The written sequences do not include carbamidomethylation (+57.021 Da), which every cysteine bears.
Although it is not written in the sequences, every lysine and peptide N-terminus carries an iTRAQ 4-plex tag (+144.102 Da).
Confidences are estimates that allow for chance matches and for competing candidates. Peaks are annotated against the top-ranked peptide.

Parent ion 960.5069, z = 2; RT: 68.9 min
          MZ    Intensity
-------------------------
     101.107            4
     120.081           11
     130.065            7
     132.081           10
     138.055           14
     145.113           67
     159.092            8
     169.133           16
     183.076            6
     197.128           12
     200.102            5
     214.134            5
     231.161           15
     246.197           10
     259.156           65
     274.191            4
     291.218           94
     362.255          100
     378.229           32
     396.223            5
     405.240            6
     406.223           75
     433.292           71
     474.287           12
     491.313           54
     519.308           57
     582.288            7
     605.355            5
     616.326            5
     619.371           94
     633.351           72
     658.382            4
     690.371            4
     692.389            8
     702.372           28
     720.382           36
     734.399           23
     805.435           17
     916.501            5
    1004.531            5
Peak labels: 291.218 = y(1)+ +K, 362.255 = y(2)+ +A, 433.292 = y(3)+ +A, 619.371 = y(4)+ +W, 734.399 = y(5)+ +D, 805.435 = y(6)+ +A, 1004.531 = y(8)+ +AQ, 259.156 = b(1)+ +N, 406.223 = b(2)+ +F, 519.308 = b(3)+ +I, 633.351 = b(4)+ +N, 720.382 = b(5)+ +S, 916.501 = b(7)+ +PV, 274.191 = y(1)-NH3+, 616.326 = b(4)-NH3+, 702.372 = b(5)-H2O+, 231.161 = a(1)+, 378.229 = a(2)+, 491.313 = a(3)+, 605.355 = a(4)+, 692.389 = a(5)+, 169.133 = int PV-CO, 197.128 = int PV, 200.102 = int AQ, 396.223 = int PVAQ, 582.288 = int PVAQAD, 120.081 = immonium F, 159.092 = immonium W
First choice: NFINSPVAQADWAAK (99%)
Molecular formula: C82[13C]6H134N22[15N]2O24
Monoisotopic mass: 1919.0145 Da
Mass error: -7.9 ppm
Explained intensity: 86%
Cleavages seen: 12 of 14
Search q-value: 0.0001
Source protein: Myosin-11 (MYH11, P35749)
Location: 19-33
Taxon: Homo sapiens
Observed mass: 1918.999 Da

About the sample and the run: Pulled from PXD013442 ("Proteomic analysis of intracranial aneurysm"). Sample origin: Homo sapiens. The sample: material: brain vessel tissue; groups in itraq mix: control and three intracranial aneurysm subgroups (pooled). Enzyme: trypsin. MS2 spectra: HCD, acquired on LTQ Orbitrap.